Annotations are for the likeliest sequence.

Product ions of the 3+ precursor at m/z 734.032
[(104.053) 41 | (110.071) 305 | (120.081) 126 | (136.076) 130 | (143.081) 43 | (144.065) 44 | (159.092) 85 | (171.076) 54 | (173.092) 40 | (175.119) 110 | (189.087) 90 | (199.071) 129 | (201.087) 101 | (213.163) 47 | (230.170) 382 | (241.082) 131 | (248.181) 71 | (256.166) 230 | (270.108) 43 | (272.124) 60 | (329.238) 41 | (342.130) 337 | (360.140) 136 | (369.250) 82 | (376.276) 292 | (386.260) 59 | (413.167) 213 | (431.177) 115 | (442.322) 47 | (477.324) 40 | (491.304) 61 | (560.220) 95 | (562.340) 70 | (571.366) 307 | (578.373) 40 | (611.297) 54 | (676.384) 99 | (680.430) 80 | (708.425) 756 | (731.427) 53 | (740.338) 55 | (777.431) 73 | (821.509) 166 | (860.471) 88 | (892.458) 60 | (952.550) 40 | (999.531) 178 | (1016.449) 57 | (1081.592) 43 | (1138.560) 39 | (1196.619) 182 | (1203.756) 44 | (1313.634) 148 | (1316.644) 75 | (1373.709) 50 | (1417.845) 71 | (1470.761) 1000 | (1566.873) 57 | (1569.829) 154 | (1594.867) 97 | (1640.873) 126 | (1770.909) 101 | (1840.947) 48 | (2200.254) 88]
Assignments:
175.119: y1 +R
611.297: y5
740.338: y6 +E
1016.449: y8 +FE
1373.709: y9 +K[TMT6plex]
1470.761: y10 +P
1569.829: y11 +V
1640.873: y12 +A
1840.947: y14 +AE
144.065: b1 +[Acetyl]-T
360.140: b3 +DT
431.177: b4 +A
560.220: b5 +E
241.082: b2-H2O
342.130: b3-H2O
413.167: b4-H2O
272.124: internal AEA
731.427: internal PK[TMT6plex]FE
860.471: internal PK[TMT6plex]FEE
104.053: imm(M)
120.081: imm(F)
230.170: whole tag
Suggested sequence: [Acetyl]-TDTAEAVPK[TMT6plex]FEEMFASR (confident, 99%)
Molecular formula: C94[13C]4H151N22[15N]O32S; Theoretical neutral mass: 2199.0721 Da; Intensity explained: 42%; Backbone bonds with an ion: 11 of 16; Source protein: RNA guanine-N7 methyltransferase activating subunit (RAMAC, Q9BTL3); Residues: 2-18; Taxon: Homo sapiens; Observed mass: 2199.074 Da; Residues whose order the peaks leave open: D2-T3, F10-E11, M13-S16

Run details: The sample was taken from Homo sapiens. Sample conditions: material: esophageal biopsy; multiplexed: Barrett's esophagus, paired adjacent normal and non-Barrett's control biopsies. Proteins were cut into peptides with trypsin. Analysis was carried out on Q Exactive HF-X. These are deconvoluted peaks, so an ion of higher charge, the precursor included, can appear at its 1+ m/z.